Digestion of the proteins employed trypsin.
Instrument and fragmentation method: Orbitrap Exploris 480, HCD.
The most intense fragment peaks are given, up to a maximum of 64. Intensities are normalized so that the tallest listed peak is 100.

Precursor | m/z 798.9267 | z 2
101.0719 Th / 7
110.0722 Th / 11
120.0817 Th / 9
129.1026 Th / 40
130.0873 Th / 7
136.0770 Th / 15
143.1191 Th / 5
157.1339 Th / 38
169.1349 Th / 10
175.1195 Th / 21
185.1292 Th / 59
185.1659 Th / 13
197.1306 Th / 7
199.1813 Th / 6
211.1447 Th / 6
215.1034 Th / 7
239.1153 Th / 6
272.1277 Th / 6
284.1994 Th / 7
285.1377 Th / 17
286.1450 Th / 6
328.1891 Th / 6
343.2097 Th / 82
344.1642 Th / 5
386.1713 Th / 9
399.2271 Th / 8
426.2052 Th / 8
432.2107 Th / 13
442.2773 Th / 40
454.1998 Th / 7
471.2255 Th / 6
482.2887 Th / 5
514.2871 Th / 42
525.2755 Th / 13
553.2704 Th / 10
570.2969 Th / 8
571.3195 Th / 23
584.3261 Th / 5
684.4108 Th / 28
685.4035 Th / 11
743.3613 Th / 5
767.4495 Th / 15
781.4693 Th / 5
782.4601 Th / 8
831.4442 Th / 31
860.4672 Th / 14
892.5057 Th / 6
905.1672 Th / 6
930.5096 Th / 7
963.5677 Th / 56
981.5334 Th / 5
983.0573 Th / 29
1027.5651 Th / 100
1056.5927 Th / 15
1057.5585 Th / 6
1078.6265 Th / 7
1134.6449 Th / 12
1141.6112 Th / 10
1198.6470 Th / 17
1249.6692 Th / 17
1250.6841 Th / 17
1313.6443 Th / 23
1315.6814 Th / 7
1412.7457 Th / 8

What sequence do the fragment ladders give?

The 2+ precursor at m/z 798.9267 corresponds to a neutral mass of 1595.839 Da.

y series, reading in from the C-terminus, initial value water plus a proton (19.018):
y1 175.1195: +156.1017 = R
y3 343.2097: +168.0902 = a gap (could be A + P, in either order)
y4 442.2773: +99.0676 = V
y5 571.3195: +129.0422 = E
y6 684.4108: +113.0913 = L/I
y7 831.4442: +147.0334 = M(+15.99)
y8 930.5096: +99.0654 = V
y9 1027.5651: +97.0555 = P
y10 1141.6112: +114.0461 = N
y11 1198.6470: +57.0358 = G
y13 1412.7457: +214.0987 = a gap (could be D + V, in either order)
End of the y ladder to MH+: 184.10 = a gap (could be P + S, in either order)

b ions, from the N-terminus, starting at a proton (1.007):
b2 185.1292: +184.1219 = a gap (could be A + L/I, in either order)
b3 284.1994: +99.0702 = V
b4 399.2271: +115.0277 = D
b6 570.2969: +171.0698 = a gap (could be G + N, in either order)

From these steps alone: [184.1219 Da]VDGNPVM(ox)LEV[168.0902 Da]R. L is written for L/I.

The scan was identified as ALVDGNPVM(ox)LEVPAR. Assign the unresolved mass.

Gap 184.1219 -> AL (184.121)
Gap 168.0902 -> PA (168.090)
Whole peptide: calculated 1595.834 Da, measured 1595.839.

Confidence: 99%
Fragment annotation: 157.1339 a2, 169.1349 int. PV-CO, 175.1195 y1, 185.1292 b2, 197.1306 int. PV, 215.1034 int. VD, 272.1277 int. VDG, 284.1994 b3, 328.1891 int. LVD, 343.2097 y3, 344.1642 int. PVM(ox), 386.1713 int. VDGN, 399.2271 b4, 442.2773 y4, 482.2887 y9-CH4SO++, 514.2871 y9++, 553.2704 b6-NH3, 570.2969 b6, 571.3195 y5, 684.4108 y6, 767.4495 y7-CH4SO, 831.4442 y7, 930.5096 y8, 963.5677 y9-CH4SO, 1027.5651 y9, 1141.6112 y10, 1198.6470 y11, 1249.6692 y12-CH4SO, 1313.6443 y12, 1412.7457 y13